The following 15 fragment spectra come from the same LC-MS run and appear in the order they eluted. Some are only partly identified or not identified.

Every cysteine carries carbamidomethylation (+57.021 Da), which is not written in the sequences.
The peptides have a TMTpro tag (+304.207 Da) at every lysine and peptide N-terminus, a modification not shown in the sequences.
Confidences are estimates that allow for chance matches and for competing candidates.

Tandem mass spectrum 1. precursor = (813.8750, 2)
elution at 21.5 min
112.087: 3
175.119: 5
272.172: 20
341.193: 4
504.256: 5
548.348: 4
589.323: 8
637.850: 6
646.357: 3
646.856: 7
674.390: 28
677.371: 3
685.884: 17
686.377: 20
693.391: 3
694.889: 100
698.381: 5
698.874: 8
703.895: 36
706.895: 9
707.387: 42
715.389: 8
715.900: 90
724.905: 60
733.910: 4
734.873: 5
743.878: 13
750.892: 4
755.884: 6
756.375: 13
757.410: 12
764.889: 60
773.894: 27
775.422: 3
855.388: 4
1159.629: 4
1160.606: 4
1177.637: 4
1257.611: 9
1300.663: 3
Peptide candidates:
* SRGS[+79.9663]PRYS[+79.9663]PR (confidence 98%)
Bonds covered: 4 of 9
Annotated peaks:
112.087: 3 "R-NH3 immonium"
175.119: 5 "y1"
272.172: 20 "y2"
341.193: 4 "y3-H3PO4"
504.256: 5 "y4-H3PO4"
548.348: 4 "b2"
589.323: 8 "?"
637.850: 6 "?"
646.357: 3 "?"
646.856: 7 "?"
674.390: 28 "b4-H3PO4"
677.371: 3 "?"
685.884: 17 "?"
686.377: 20 "?"
693.391: 3 "?"
694.889: 100 "?"
698.381: 5 "?"
698.874: 8 "?"
703.895: 36 "?"
706.895: 9 "?"
707.387: 42 "?"
715.389: 8 "?"
715.900: 90 "?"
724.905: 60 "?"
733.910: 4 "?"
734.873: 5 "?"
743.878: 13 "?"
750.892: 4 "?"
755.884: 6 "?"
756.375: 13 "?"
757.410: 12 "y6-H3PO4"
764.889: 60 "precursor-H3PO4^2"
773.894: 27 "?"
775.422: 3 "?"
855.388: 4 "y6"
1159.629: 4 "?"
1160.606: 4 "?"
1177.637: 4 "?"
1257.611: 9 "b8-H3PO4"
1300.663: 3 "?"

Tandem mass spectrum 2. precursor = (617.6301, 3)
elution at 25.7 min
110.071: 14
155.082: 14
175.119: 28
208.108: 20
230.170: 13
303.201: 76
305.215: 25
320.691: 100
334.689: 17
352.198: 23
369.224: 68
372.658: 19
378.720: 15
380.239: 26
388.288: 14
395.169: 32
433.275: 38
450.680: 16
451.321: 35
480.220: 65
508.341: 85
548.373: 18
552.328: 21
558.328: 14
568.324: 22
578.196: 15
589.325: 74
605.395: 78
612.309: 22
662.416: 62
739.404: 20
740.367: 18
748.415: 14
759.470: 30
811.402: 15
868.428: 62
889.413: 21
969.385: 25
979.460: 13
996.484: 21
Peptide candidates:
* AGSS[+79.9663]PAQGAQNEPPR (confidence 85%)
* AGS[+79.9663]SPAQGAQNEPPR (confidence 10%)
Bonds covered: 8 of 14
Annotated peaks, taking the likeliest candidate:
110.071: 14 "?"
155.082: 14 "?"
175.119: 28 "y1"
208.108: 20 "?"
230.170: 13 "?"
303.201: 76 "?"
305.215: 25 "tag ion"
320.691: 100 "?"
334.689: 17 "?"
352.198: 23 "y3-NH3"
369.224: 68 "y3"
372.658: 19 "?"
378.720: 15 "?"
380.239: 26 "?"
388.288: 14 "?"
395.169: 32 "?"
433.275: 38 "b2"
450.680: 16 "?"
451.321: 35 "?"
480.220: 65 "?"
508.341: 85 "?"
548.373: 18 "?"
552.328: 21 "?"
558.328: 14 "?"
568.324: 22 "?"
578.196: 15 "?"
589.325: 74 "b4-H3PO4"
605.395: 78 "?"
612.309: 22 "y5"
662.416: 62 "?"
739.404: 20 "?"
740.367: 18 "y6"
748.415: 14 "?"
759.470: 30 "?"
811.402: 15 "y7"
868.428: 62 "y8"
889.413: 21 "?"
969.385: 25 "?"
979.460: 13 "y9-NH3"
996.484: 21 "y9"

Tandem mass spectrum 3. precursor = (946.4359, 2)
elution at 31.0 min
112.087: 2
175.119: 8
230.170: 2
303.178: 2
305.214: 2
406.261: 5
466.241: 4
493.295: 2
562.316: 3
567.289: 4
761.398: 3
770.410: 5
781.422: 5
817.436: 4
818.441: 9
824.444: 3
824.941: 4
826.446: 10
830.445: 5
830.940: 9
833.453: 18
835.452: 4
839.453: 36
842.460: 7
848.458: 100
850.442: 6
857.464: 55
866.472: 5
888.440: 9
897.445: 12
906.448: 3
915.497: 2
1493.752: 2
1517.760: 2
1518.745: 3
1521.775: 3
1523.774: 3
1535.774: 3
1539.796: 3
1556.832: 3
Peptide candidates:
* TSS[+79.9663]QRS[+79.9663]TLTYQR (confidence 85%)
* other (confidence 15%)
Bonds covered: 7 of 11
Annotated peaks:
112.087: 2 "R-NH3 immonium"
175.119: 8 "y1"
230.170: 2 "?"
303.178: 2 "y2"
305.214: 2 "tag ion"
406.261: 5 "b1"
466.241: 4 "y3"
493.295: 2 "b2"
562.316: 3 "b3-H3PO4"
567.289: 4 "y4"
761.398: 3 "?"
770.410: 5 "?"
781.422: 5 "y6"
817.436: 4 "?"
818.441: 9 "?"
824.444: 3 "?"
824.941: 4 "?"
826.446: 10 "?"
830.445: 5 "?"
830.940: 9 "?"
833.453: 18 "?"
835.452: 4 "?"
839.453: 36 "?"
842.460: 7 "?"
848.458: 100 "?"
850.442: 6 "y7-H3PO4"
857.464: 55 "?"
866.472: 5 "?"
888.440: 9 "?"
897.445: 12 "precursor-H3PO4^2"
906.448: 3 "?"
915.497: 2 "?"
1493.752: 2 "?"
1517.760: 2 "?"
1518.745: 3 "?"
1521.775: 3 "?"
1523.774: 3 "?"
1535.774: 3 "?"
1539.796: 3 "?"
1556.832: 3 "?"

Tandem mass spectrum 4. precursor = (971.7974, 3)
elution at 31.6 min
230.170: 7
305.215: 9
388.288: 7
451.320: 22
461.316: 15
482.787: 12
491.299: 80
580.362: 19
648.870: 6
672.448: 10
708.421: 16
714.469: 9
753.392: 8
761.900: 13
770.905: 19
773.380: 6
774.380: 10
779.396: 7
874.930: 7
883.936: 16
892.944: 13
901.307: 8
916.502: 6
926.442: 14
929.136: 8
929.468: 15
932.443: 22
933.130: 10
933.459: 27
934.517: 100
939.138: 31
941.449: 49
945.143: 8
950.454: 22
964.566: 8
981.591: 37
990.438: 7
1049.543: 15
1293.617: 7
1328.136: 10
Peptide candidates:
* RPRPST[+79.9663]PAEEDEDDPEQEK (confidence 95%)
* RPRPS[+79.9663]TPAEEDEDDPEQEK (confidence 5%)
Bonds covered: 8 of 18
Annotated peaks, taking the likeliest candidate:
230.170: 7 "?"
305.215: 9 "tag ion"
388.288: 7 "?"
451.320: 22 "y1"
461.316: 15 "b1"
482.787: 12 "?"
491.299: 80 "b6-H3PO4^2"
580.362: 19 "y2"
648.870: 6 "?"
672.448: 10 "?"
708.421: 16 "y3"
714.469: 9 "b3"
753.392: 8 "?"
761.900: 13 "b11-H3PO4^2"
770.905: 19 "?"
773.380: 6 "?"
774.380: 10 "?"
779.396: 7 "?"
874.930: 7 "?"
883.936: 16 "b13-H3PO4^2"
892.944: 13 "?"
901.307: 8 "?"
916.502: 6 "y5-H2O"
926.442: 14 "?"
929.136: 8 "?"
929.468: 15 "?"
932.443: 22 "?"
933.130: 10 "?"
933.459: 27 "?"
934.517: 100 "y5"
939.138: 31 "precursor-H3PO4^3"
941.449: 49 "b14-H3PO4^2"
945.143: 8 "?"
950.454: 22 "?"
964.566: 8 "?"
981.591: 37 "b6-H3PO4"
990.438: 7 "b14^2"
1049.543: 15 "y6"
1293.617: 7 "y8"
1328.136: 10 "?"

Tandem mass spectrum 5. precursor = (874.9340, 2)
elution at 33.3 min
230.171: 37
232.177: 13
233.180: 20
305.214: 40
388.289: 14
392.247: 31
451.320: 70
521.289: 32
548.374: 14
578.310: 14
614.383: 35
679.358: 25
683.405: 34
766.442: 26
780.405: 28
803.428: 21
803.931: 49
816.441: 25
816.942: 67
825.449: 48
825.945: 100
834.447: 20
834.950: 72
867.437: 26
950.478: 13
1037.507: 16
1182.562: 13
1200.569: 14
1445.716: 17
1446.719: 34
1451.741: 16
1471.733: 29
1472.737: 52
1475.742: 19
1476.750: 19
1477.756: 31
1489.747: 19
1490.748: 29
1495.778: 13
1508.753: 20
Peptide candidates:
* SEGTTSTS[+79.9663]YK (confidence 95%)
Bonds covered: 8 of 9
Annotated peaks:
230.171: 37 "?"
232.177: 13 "?"
233.180: 20 "?"
305.214: 40 "tag ion"
388.289: 14 "?"
392.247: 31 "b1"
451.320: 70 "y1"
521.289: 32 "b2"
548.374: 14 "?"
578.310: 14 "b3"
614.383: 35 "y2"
679.358: 25 "b4"
683.405: 34 "y3-H3PO4"
766.442: 26 "?"
780.405: 28 "b5"
803.428: 21 "?"
803.931: 49 "?"
816.441: 25 "?"
816.942: 67 "?"
825.449: 48 "?"
825.945: 100 "precursor-H3PO4^2"
834.447: 20 "?"
834.950: 72 "?"
867.437: 26 "b6"
950.478: 13 "b7-H2O"
1037.507: 16 "b8-H3PO4"
1182.562: 13 "?"
1200.569: 14 "b9-H3PO4"
1445.716: 17 "?"
1446.719: 34 "?"
1451.741: 16 "?"
1471.733: 29 "?"
1472.737: 52 "?"
1475.742: 19 "?"
1476.750: 19 "?"
1477.756: 31 "?"
1489.747: 19 "?"
1490.748: 29 "?"
1495.778: 13 "?"
1508.753: 20 "?"

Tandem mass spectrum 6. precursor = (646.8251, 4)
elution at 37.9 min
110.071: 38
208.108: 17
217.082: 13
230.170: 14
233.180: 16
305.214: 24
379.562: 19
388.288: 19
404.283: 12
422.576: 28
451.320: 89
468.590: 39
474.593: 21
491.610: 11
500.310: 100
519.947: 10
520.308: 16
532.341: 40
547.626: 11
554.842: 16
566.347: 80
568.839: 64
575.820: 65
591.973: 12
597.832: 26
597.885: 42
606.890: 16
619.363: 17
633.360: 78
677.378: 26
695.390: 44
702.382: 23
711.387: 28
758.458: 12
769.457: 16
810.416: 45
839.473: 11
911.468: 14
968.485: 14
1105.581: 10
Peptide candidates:
* KFDHESS[+79.9663]PGTDEDK (confidence 75%)
* KFDHES[+79.9663]SPGTDEDK (confidence 20%)
Annotated peaks, taking the likeliest candidate:
110.071: 38 "H immonium"
208.108: 17 "?"
217.082: 13 "int ES"
230.170: 14 "?"
233.180: 16 "?"
305.214: 24 "tag ion"
379.562: 19 "b4^3"
388.288: 19 "?"
404.283: 12 "?"
422.576: 28 "b5^3"
451.320: 89 "y1"
468.590: 39 "?"
474.593: 21 "?"
491.610: 11 "?"
500.310: 100 "b3^2"
519.947: 10 "?"
520.308: 16 "?"
532.341: 40 "?"
547.626: 11 "?"
554.842: 16 "?"
566.347: 80 "y2"
568.839: 64 "b4^2"
575.820: 65 "?"
591.973: 12 "?"
597.832: 26 "?"
597.885: 42 "?"
606.890: 16 "?"
619.363: 17 "?"
633.360: 78 "b5^2"
677.378: 26 "y3-H2O"
695.390: 44 "y3"
702.382: 23 "?"
711.387: 28 "b7-H3PO4^2"
758.458: 12 "?"
769.457: 16 "?"
810.416: 45 "y4"
839.473: 11 "?"
911.468: 14 "y5"
968.485: 14 "y6"
1105.581: 10 "?"

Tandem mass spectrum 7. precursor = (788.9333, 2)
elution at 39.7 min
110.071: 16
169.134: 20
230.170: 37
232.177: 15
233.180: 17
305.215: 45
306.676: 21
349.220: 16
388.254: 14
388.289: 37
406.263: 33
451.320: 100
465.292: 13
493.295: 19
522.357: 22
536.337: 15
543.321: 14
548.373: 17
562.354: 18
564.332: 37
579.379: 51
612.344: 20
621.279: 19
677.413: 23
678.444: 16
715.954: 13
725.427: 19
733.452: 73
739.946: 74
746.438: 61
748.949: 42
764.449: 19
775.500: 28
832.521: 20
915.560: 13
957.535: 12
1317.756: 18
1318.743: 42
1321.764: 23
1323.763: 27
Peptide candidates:
* TSALS[+79.9663]PNAK (confidence 99%)
Bonds covered: 7 of 8
Annotated peaks:
110.071: 16 "?"
169.134: 20 "?"
230.170: 37 "?"
232.177: 15 "?"
233.180: 17 "?"
305.215: 45 "tag ion"
306.676: 21 "?"
349.220: 16 "?"
388.254: 14 "?"
388.289: 37 "?"
406.263: 33 "b1"
451.320: 100 "y1"
465.292: 13 "?"
493.295: 19 "b2"
522.357: 22 "y2"
536.337: 15 "a3"
543.321: 14 "?"
548.373: 17 "?"
562.354: 18 "?"
564.332: 37 "b3"
579.379: 51 "?"
612.344: 20 "?"
621.279: 19 "?"
677.413: 23 "b4"
678.444: 16 "?"
715.954: 13 "?"
725.427: 19 "?"
733.452: 73 "y4"
739.946: 74 "precursor-H3PO4^2"
746.438: 61 "b5-H3PO4"
748.949: 42 "?"
764.449: 19 "?"
775.500: 28 "?"
832.521: 20 "?"
915.560: 13 "y6-H3PO4"
957.535: 12 "b7-H3PO4"
1317.756: 18 "?"
1318.743: 42 "?"
1321.764: 23 "?"
1323.763: 27 "?"

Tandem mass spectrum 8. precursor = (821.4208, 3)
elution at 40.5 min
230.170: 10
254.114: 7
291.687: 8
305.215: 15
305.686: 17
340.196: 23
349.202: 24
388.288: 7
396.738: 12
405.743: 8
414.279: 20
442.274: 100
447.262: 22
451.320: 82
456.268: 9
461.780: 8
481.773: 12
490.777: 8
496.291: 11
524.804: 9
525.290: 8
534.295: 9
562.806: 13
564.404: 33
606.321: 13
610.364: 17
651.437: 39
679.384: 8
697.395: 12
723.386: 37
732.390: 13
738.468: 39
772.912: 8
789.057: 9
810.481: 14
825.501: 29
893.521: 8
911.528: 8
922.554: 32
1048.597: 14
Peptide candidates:
* HPASLTS[+79.9663]SGSSGSPSSSIK (confidence 75%)
* HPASLTSS[+79.9663]GSSGSPSSSIK (confidence 15%)
Annotated peaks, taking the likeliest candidate:
230.170: 10 "?"
254.114: 7 "?"
291.687: 8 "?"
305.215: 15 "tag ion"
305.686: 17 "b3^2"
340.196: 23 "b4-H2O^2"
349.202: 24 "b4^2"
388.288: 7 "?"
396.738: 12 "b5-H2O^2"
405.743: 8 "b5^2"
414.279: 20 "a1"
442.274: 100 "b1"
447.262: 22 "b6-H2O^2"
451.320: 82 "y1"
456.268: 9 "b6^2"
461.780: 8 "y6^2"
481.773: 12 "?"
490.777: 8 "b7-H3PO4^2"
496.291: 11 "y7-H2O^2"
524.804: 9 "y8-H2O^2"
525.290: 8 "y8-NH3^2"
534.295: 9 "b8-H3PO4^2"
562.806: 13 "b9-H3PO4^2"
564.404: 33 "y2"
606.321: 13 "b10-H3PO4^2"
610.364: 17 "b3"
651.437: 39 "y3"
679.384: 8 "b4-H2O"
697.395: 12 "b4"
723.386: 37 "?"
732.390: 13 "?"
738.468: 39 "y4"
772.912: 8 "?"
789.057: 9 "?"
810.481: 14 "b5"
825.501: 29 "y5"
893.521: 8 "b6-H2O"
911.528: 8 "b6"
922.554: 32 "y6"
1048.597: 14 "y8-H2O"

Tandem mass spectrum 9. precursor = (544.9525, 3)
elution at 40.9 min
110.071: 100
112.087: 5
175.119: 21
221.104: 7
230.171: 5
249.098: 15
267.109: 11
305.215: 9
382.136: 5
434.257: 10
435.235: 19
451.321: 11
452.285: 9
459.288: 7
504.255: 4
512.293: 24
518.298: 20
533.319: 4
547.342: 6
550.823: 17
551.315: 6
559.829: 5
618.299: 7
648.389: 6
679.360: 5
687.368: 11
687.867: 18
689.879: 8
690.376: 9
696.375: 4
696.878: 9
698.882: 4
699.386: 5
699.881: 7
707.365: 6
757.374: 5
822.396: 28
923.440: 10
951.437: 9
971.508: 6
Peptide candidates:
* EITIRNS[+79.9663]PYR (confidence 99%)
Bonds covered: 6 of 9
Annotated peaks:
110.071: 100 "?"
112.087: 5 "R-NH3 immonium"
175.119: 21 "y1"
221.104: 7 "?"
230.171: 5 "?"
249.098: 15 "?"
267.109: 11 "?"
305.215: 9 "tag ion"
382.136: 5 "?"
434.257: 10 "b1"
435.235: 19 "y3"
451.321: 11 "?"
452.285: 9 "?"
459.288: 7 "b5^2"
504.255: 4 "y4-H3PO4"
512.293: 24 "precursor-H3PO4^3"
518.298: 20 "?"
533.319: 4 "?"
547.342: 6 "b2"
550.823: 17 "b7-H3PO4^2"
551.315: 6 "y9-H3PO4^2"
559.829: 5 "?"
618.299: 7 "y5-H3PO4"
648.389: 6 "b3"
679.360: 5 "?"
687.368: 11 "?"
687.867: 18 "?"
689.879: 8 "?"
690.376: 9 "?"
696.375: 4 "?"
696.878: 9 "?"
698.882: 4 "?"
699.386: 5 "?"
699.881: 7 "?"
707.365: 6 "?"
757.374: 5 "?"
822.396: 28 "?"
923.440: 10 "?"
951.437: 9 "?"
971.508: 6 "?"

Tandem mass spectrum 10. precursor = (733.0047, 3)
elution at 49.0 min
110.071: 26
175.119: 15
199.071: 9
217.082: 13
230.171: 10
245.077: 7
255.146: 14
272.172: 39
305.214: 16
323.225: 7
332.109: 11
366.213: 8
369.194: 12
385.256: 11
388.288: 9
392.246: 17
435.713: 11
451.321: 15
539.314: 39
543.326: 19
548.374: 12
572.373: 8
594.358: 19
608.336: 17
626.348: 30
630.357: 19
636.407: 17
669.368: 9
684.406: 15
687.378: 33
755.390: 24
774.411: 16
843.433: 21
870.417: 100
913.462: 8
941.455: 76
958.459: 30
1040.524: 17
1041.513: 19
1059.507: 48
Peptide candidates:
* SFSEDAVTDS[+79.9663]SGSGTLPR (confidence 95%)
Bonds covered: 14 of 17
Annotated peaks:
110.071: 26 "?"
175.119: 15 "y1"
199.071: 9 "int SE-H2O"
217.082: 13 "int SE"
230.171: 10 "?"
245.077: 7 "int ED"
255.146: 14 "y2-NH3"
272.172: 39 "y2"
305.214: 16 "tag ion"
323.225: 7 "?"
332.109: 11 "int SED"
366.213: 8 "?"
369.194: 12 "?"
385.256: 11 "y3"
388.288: 9 "?"
392.246: 17 "b1"
435.713: 11 "?"
451.321: 15 "?"
539.314: 39 "b2"
543.326: 19 "y5"
548.374: 12 "?"
572.373: 8 "?"
594.358: 19 "?"
608.336: 17 "b3-H2O"
626.348: 30 "b3"
630.357: 19 "y6"
636.407: 17 "?"
669.368: 9 "y7-H2O"
684.406: 15 "?"
687.378: 33 "y7"
755.390: 24 "b4"
774.411: 16 "y8"
843.433: 21 "y9-H3PO4"
870.417: 100 "b5"
913.462: 8 "a6"
941.455: 76 "b6"
958.459: 30 "y10-H3PO4"
1040.524: 17 "b7"
1041.513: 19 "?"
1059.507: 48 "y11-H3PO4"

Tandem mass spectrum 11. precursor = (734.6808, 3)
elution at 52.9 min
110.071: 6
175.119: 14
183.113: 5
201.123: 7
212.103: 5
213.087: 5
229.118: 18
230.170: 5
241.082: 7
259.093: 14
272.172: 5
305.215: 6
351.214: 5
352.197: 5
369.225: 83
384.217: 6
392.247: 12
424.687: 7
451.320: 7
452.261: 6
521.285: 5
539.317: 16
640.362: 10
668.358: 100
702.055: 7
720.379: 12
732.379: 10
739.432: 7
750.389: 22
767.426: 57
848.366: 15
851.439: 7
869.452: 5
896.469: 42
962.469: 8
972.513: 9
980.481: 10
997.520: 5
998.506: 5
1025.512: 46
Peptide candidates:
* SFEVEEVETPNST[+79.9663]PPR (confidence 90%)
* SFEVEEVETPNS[+79.9663]TPPR (confidence 5%)
Bonds covered: 10 of 15
Annotated peaks, taking the likeliest candidate:
110.071: 6 "?"
175.119: 14 "y1"
183.113: 5 "?"
201.123: 7 "int EV-CO"
212.103: 5 "int PN"
213.087: 5 "?"
229.118: 18 "int EV"
230.170: 5 "?"
241.082: 7 "int EE-H2O"
259.093: 14 "int EE"
272.172: 5 "y2"
305.215: 6 "tag ion"
351.214: 5 "y3-H2O"
352.197: 5 "y3-NH3"
369.225: 83 "y3"
384.217: 6 "?"
392.247: 12 "b1"
424.687: 7 "y7^2"
451.320: 7 "?"
452.261: 6 "y4-H3PO4"
521.285: 5 "?"
539.317: 16 "b2"
640.362: 10 "a3"
668.358: 100 "b3"
702.055: 7 "?"
720.379: 12 "?"
732.379: 10 "?"
739.432: 7 "a4"
750.389: 22 "y7-H3PO4"
767.426: 57 "b4"
848.366: 15 "y7"
851.439: 7 "y8-H3PO4"
869.452: 5 "?"
896.469: 42 "b5"
962.469: 8 "?"
972.513: 9 "?"
980.481: 10 "y9-H3PO4"
997.520: 5 "a6"
998.506: 5 "?"
1025.512: 46 "b6"

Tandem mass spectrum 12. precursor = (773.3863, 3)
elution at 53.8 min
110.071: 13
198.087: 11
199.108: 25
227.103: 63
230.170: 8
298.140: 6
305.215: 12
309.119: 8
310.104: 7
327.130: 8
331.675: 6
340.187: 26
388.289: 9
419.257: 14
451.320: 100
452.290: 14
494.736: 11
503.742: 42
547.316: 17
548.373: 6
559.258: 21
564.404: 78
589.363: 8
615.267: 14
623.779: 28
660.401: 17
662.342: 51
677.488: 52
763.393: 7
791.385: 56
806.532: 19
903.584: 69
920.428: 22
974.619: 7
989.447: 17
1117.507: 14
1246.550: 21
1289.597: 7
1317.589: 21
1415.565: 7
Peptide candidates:
* NQDEES[+79.9663]QEAPELLK (confidence 99%)
Bonds covered: 11 of 13
Annotated peaks:
110.071: 13 "?"
198.087: 11 "?"
199.108: 25 "int PE-CO"
227.103: 63 "int PE"
230.170: 8 "?"
298.140: 6 "int EAP"
305.215: 12 "tag ion"
309.119: 8 "?"
310.104: 7 "?"
327.130: 8 "?"
331.675: 6 "?"
340.187: 26 "int PEL"
388.289: 9 "?"
419.257: 14 "b1"
451.320: 100 "y1"
452.290: 14 "y5^2"
494.736: 11 "?"
503.742: 42 "?"
547.316: 17 "b2"
548.373: 6 "?"
559.258: 21 "?"
564.404: 78 "y2"
589.363: 8 "?"
615.267: 14 "?"
623.779: 28 "?"
660.401: 17 "?"
662.342: 51 "b3"
677.488: 52 "y3"
763.393: 7 "a4"
791.385: 56 "b4"
806.532: 19 "y4"
903.584: 69 "y5"
920.428: 22 "b5"
974.619: 7 "y6"
989.447: 17 "b6-H3PO4"
1117.507: 14 "b7-H3PO4"
1246.550: 21 "b8-H3PO4"
1289.597: 7 "?"
1317.589: 21 "b9-H3PO4"
1415.565: 7 "b9"

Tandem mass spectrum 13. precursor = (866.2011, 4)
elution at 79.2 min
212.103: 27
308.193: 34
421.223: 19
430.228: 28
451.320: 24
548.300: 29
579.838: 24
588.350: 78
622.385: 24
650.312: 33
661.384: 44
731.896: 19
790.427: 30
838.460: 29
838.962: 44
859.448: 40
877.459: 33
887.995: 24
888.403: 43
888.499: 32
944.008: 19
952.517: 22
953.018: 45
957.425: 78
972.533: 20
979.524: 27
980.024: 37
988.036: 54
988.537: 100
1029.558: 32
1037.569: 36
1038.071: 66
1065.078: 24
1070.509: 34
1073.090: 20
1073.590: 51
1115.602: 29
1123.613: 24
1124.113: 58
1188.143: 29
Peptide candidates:
* SSS[+79.9663]LESLQTAVAEVTLNGDIPFHRPRPR (confidence 30%)
* SS[+79.9663]SLESLQTAVAEVTLNGDIPFHRPRPR (confidence 30%)
* S[+79.9663]SSLESLQTAVAEVTLNGDIPFHRPRPR (confidence 25%)
Annotated peaks, taking the likeliest candidate:
212.103: 27 "?"
308.193: 34 "?"
421.223: 19 "?"
430.228: 28 "int SLQT"
451.320: 24 "?"
548.300: 29 "b3-H3PO4"
579.838: 24 "y9-NH3^2"
588.350: 78 "y9^2"
622.385: 24 "?"
650.312: 33 "?"
661.384: 44 "b4-H3PO4"
731.896: 19 "?"
790.427: 30 "b5-H3PO4"
838.460: 29 "y14^2"
838.962: 44 "y14^2 13C"
859.448: 40 "?"
877.459: 33 "b6-H3PO4"
887.995: 24 "y15^2"
888.403: 43 "b5"
888.499: 32 "y15^2 13C"
944.008: 19 "y16-NH3^2"
952.517: 22 "y16^2"
953.018: 45 "y16^2 13C"
957.425: 78 "b6-H2O"
972.533: 20 "?"
979.524: 27 "y17-NH3^2"
980.024: 37 "y17-NH3^2 13C"
988.036: 54 "y17^2"
988.537: 100 "y17^2 13C"
1029.558: 32 "?"
1037.569: 36 "y18^2"
1038.071: 66 "y18^2 13C"
1065.078: 24 "?"
1070.509: 34 "b7-H2O"
1073.090: 20 "y19^2"
1073.590: 51 "y19^2 13C"
1115.602: 29 "?"
1123.613: 24 "y20^2"
1124.113: 58 "y20^2 13C"
1188.143: 29 "?"

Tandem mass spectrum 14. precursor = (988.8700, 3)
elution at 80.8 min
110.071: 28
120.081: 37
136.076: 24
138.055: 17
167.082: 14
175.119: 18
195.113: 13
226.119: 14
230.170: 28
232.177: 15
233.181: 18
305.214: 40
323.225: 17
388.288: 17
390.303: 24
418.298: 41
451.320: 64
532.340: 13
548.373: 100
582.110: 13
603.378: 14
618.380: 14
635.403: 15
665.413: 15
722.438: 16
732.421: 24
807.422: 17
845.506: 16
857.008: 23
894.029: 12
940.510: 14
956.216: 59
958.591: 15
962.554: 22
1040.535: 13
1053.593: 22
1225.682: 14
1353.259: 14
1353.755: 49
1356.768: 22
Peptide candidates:
* INAELLFRPTALS[+79.9663]TPSFSSPK (confidence 65%)
* INAELLFRPT[+79.9663]ALSTPSFSSPK (confidence 10%)
* INAELLFRPTALST[+79.9663]PSFSSPK (confidence 10%)
Annotated peaks, taking the likeliest candidate:
110.071: 28 "?"
120.081: 37 "F immonium"
136.076: 24 "?"
138.055: 17 "?"
167.082: 14 "?"
175.119: 18 "?"
195.113: 13 "?"
226.119: 14 "?"
230.170: 28 "?"
232.177: 15 "?"
233.181: 18 "?"
305.214: 40 "tag ion"
323.225: 17 "?"
388.288: 17 "?"
390.303: 24 "a1"
418.298: 41 "b1"
451.320: 64 "y1"
532.340: 13 "b2"
548.373: 100 "y2"
582.110: 13 "?"
603.378: 14 "b3"
618.380: 14 "y3-NH3"
635.403: 15 "y3"
665.413: 15 "?"
722.438: 16 "y4"
732.421: 24 "b4"
807.422: 17 "?"
845.506: 16 "b5"
857.008: 23 "b13-H3PO4^2"
894.029: 12 "?"
940.510: 14 "?"
956.216: 59 "precursor-H3PO4^3"
958.591: 15 "b6"
962.554: 22 "?"
1040.535: 13 "?"
1053.593: 22 "y7"
1225.682: 14 "?"
1353.259: 14 "?"
1353.755: 49 "?"
1356.768: 22 "?"

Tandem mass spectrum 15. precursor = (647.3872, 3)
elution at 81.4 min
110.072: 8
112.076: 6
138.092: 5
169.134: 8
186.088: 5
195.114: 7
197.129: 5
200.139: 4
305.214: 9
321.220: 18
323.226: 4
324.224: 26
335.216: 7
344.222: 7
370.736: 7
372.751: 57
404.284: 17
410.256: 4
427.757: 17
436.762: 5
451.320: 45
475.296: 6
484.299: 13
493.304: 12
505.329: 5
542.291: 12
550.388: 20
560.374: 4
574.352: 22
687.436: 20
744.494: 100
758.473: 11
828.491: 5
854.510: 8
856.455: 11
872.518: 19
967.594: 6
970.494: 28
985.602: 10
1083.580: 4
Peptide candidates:
* VTS[+79.9663]LANLIPPVK (confidence 98%)
Bonds covered: 9 of 11
Annotated peaks:
110.072: 8 "?"
112.076: 6 "?"
138.092: 5 "?"
169.134: 8 "int PV-CO"
186.088: 5 "int AN"
195.114: 7 "int PP"
197.129: 5 "int PV"
200.139: 4 "?"
305.214: 9 "tag ion"
321.220: 18 "?"
323.226: 4 "?"
324.224: 26 "y3^2"
335.216: 7 "?"
344.222: 7 "?"
370.736: 7 "?"
372.751: 57 "y4^2"
404.284: 17 "b1"
410.256: 4 "?"
427.757: 17 "?"
436.762: 5 "?"
451.320: 45 "y1"
475.296: 6 "?"
484.299: 13 "?"
493.304: 12 "?"
505.329: 5 "b2"
542.291: 12 "?"
550.388: 20 "y2"
560.374: 4 "?"
574.352: 22 "b3-H3PO4"
687.436: 20 "b4-H3PO4"
744.494: 100 "y4"
758.473: 11 "b5-H3PO4"
828.491: 5 "?"
854.510: 8 "?"
856.455: 11 "b5"
872.518: 19 "b6-H3PO4"
967.594: 6 "?"
970.494: 28 "b6"
985.602: 10 "b7-H3PO4"
1083.580: 4 "b7"

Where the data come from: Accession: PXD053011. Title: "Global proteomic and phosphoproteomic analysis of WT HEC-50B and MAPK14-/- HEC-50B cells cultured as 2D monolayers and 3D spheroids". The sample was taken from Homo sapiens. CSK lysis, reduction/alkylation, LysC/trypsin digestion, TMTpro 16plex labelling, pooling, high pH reversed-phase fractionation, Fe-NTA phosphopeptide enrichment; nanoLC on Aurora C18, 100 min gradient, Orbitrap Exploris 480 turboTMTpro, HCD. Sample conditions: strain: HEC-50B; material: cells; time: 12 days culture; extract: phosphopeptides (Fe-NTA enrichment); mixed conditions: wild type and MAPK14 knockout, 2D monolayer and 3D spheroid; fraction: 4. Digestion of the proteins employed trypsin. Acquisition: HCD on Orbitrap Exploris 480.